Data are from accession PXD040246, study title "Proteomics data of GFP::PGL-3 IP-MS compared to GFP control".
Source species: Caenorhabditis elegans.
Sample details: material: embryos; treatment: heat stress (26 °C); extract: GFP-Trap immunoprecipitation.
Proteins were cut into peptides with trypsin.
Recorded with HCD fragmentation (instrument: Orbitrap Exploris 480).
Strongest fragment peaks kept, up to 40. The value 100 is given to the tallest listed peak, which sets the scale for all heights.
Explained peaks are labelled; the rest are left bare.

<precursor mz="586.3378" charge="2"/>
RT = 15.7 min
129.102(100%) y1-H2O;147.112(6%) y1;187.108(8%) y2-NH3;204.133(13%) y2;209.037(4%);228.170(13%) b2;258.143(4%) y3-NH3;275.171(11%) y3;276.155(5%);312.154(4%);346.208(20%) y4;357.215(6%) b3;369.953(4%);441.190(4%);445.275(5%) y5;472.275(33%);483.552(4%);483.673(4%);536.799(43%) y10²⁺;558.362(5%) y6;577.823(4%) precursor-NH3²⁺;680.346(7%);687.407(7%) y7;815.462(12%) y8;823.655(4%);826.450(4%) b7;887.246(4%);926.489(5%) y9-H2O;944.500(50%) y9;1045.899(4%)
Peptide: VKEQELVAAGK (confidence 99%)
Modified residues: none
Calculated monoisotopic mass: 1170.6608 Da
Mass error: +0.2 ppm
Matched intensity: 80%
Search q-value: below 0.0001
From protein: Ribosome-binding protein 1 (tcc-1, Q9GRZ9)
Position in protein: 259-269
Protein's organism: Caenorhabditis elegans